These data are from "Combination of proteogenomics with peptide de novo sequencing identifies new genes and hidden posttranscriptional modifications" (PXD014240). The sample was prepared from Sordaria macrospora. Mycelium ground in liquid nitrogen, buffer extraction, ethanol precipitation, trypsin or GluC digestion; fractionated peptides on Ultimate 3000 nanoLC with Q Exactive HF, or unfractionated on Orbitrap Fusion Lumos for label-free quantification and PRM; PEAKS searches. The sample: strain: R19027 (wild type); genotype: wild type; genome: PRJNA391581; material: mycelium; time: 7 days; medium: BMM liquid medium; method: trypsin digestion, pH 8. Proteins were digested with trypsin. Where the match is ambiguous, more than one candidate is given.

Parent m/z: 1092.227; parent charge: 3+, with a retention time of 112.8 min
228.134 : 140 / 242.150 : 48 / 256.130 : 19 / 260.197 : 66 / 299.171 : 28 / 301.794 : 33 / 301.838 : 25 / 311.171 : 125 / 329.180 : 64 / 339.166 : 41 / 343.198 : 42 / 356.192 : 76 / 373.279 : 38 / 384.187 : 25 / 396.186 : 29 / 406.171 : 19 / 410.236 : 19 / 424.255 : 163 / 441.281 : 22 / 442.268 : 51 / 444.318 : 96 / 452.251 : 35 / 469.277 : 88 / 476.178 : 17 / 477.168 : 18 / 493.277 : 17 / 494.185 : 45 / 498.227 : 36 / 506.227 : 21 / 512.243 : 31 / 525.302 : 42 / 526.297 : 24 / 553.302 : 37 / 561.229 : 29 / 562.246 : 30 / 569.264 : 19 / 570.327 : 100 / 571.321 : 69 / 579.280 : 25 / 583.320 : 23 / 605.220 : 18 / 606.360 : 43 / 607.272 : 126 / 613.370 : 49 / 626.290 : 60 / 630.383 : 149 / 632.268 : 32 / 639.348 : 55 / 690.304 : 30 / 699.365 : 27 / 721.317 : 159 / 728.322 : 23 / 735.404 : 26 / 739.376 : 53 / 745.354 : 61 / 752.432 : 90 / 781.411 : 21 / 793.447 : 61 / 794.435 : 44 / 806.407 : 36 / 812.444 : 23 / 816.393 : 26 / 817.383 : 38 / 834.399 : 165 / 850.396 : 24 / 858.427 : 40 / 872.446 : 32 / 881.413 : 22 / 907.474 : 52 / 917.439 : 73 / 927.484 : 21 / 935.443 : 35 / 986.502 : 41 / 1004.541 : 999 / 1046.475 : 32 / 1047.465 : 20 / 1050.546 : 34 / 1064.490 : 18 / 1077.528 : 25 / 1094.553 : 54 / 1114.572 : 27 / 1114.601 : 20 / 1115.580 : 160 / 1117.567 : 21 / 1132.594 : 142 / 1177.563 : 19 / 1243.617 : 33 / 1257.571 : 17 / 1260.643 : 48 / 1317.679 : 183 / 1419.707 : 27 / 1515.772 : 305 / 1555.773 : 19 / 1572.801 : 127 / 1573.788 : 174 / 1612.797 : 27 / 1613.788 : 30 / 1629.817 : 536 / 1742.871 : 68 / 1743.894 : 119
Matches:
  NITLQC[Trioxidation]LTEIGGLQIGGPTGQQPNYGEALIK	90%
PTMs: trioxidation on C6
Intensity explained: 70%
Bonds covered: 22 of 30
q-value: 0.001
Species: Sordaria macrospora
Measured neutral mass: 3273.659 Da
Order not fixed by the main ion series: N1-I2, G11-I15, P18-T19, G26-E27, I30-K31
Fragment ions:
b(2): 228.134
LQ internal: 242.150
GPT internal: 256.130
y(2): 260.197
GLQ internal: 299.171
b(3)-18: 311.171
b(3): 329.180
TLQ internal: 343.198
GGLQ internal: 356.192
y(3): 373.279
PTGQ internal: 384.187
b(4)-18: 424.255
b(4): 442.268
y(4): 444.318
LQC[Trioxidation]L internal: 506.227
PTGQQ internal: 512.243
b(5)-17: 553.302
PNYGE internal: 561.229
b(5): 570.327
y(6): 630.383
PNYGEA internal: 632.268
b(6): 721.317
y(7): 793.447
y(16)-18^2: 806.407
b(7)-18: 816.393
b(7)-17: 817.383
b(7): 834.399
y(8): 907.474
b(8)-18: 917.439
y(18)-17^2: 927.484
b(8): 935.443
y(9): 1004.541
b(9)-18: 1046.475
b(9)-17: 1047.465
b(9): 1064.490
y(10)-18: 1114.601
y(10)-17: 1115.580
y(10): 1132.594
b(10): 1177.563
y(11)-17: 1243.617
y(11): 1260.643
y(12): 1317.679
y(14): 1515.772
y(15)-17: 1555.773
y(15): 1572.801
y(16)-17: 1612.797
y(16)-17 13C: 1613.788
y(16): 1629.817
b(17)-17: 1742.871